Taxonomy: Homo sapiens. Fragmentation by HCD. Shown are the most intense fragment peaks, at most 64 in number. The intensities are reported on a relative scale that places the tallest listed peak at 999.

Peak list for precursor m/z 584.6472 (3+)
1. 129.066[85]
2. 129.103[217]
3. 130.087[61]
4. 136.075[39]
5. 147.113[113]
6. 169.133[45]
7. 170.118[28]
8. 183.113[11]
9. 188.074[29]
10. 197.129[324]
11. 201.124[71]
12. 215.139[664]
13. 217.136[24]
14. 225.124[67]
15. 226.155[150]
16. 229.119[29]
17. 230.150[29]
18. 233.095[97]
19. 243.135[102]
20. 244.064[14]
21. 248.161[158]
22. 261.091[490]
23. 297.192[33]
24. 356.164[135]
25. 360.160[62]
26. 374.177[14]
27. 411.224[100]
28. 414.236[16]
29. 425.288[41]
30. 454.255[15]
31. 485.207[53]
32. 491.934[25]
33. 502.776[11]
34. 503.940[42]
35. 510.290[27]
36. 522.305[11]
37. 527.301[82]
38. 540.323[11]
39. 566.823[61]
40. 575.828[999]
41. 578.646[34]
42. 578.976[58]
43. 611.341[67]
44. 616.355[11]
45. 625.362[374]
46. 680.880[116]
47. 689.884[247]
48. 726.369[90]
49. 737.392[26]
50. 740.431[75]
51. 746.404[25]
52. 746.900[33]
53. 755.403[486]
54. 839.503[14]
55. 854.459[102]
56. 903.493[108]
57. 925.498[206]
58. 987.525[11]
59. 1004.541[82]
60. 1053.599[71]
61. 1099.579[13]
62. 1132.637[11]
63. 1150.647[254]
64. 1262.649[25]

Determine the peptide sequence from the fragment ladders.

A neutral mass of 1750.920 Da follows from the precursor at m/z 584.6472 with charge 3+.

y ladder, starting at 19.018 for water plus a proton, read from the C-terminus:
y1 147.113: +128.095 = K
y2 248.161: +101.048 = T
y3 411.224: +163.063 = Y
y4 510.290: +99.066 = V
y5 611.341: +101.051 = T
y6 726.369: +115.028 = D
y7 854.459: +128.090 = K
y8 925.498: +71.039 = A
y9 1053.599: +128.101 = K
y10 1150.647: +97.048 = P
Remainder from the last y ion to MH+: 601.28 = an unassigned stretch

In the b series, reading runs from the N-terminus and begins at a proton (1.007):
b2 243.135: +242.128 = maybe E + L/I, or K + N; order not shown
b3 374.177: +131.042 = M

The complement of y 1150.647 lies 228.11 from b 374.177: maybe D + L/I, or E + V, or M + P; order not shown

So far the sequence reads [242.128]M[228.11]PKAKDTVYTK, with masses in place of the unread parts.

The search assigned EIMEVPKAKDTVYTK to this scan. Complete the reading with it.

Gap 242.128 -> EI (242.127)
Gap 228.11 -> EV (228.111)
The whole peptide comes to 1750.918 Da, against 1750.920 measured.

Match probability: 99%
Ions assigned: 129.103 = y1-H2O, 130.087 = y1-NH3, 136.075 = imm. Y, 147.113 = y1, 169.133 = int. VP-CO, 183.113 = int. TV-H2O, 197.129 = int. VP, 201.124 = int. TV, 215.139 = a2, 225.124 = b2-H2O, 226.155 = int. PK, 229.119 = int. EV, 230.150 = y2-H2O, 233.095 = int. ME-CO, 243.135 = b2, 248.161 = y2, 261.091 = int. ME, 297.192 = int. PKA, 356.164 = b3-H2O, 360.160 = int. MEV, 374.177 = b3, 411.224 = y3, 425.288 = int. PKAK, 485.207 = b4-H2O, 503.940 = y13 3+, 510.290 = y4, 527.301 = y9 2+, 566.823 = y10-H2O 2+, 575.828 = y10 2+, 578.646 = p-H2O 3+, 578.976 = p-NH3 3+, 611.341 = y5, 616.355 = y11-H2O 2+, 625.362 = y11 2+, 680.880 = y12-H2O 2+, 689.884 = y12 2+, 726.369 = y6, 746.404 = y13-H2O 2+, 746.900 = y13-H2O 2+ 13C, 755.403 = y13 2+, 854.459 = y7, 925.498 = y8, 1053.599 = y9, 1132.637 = y10-H2O, 1150.647 = y10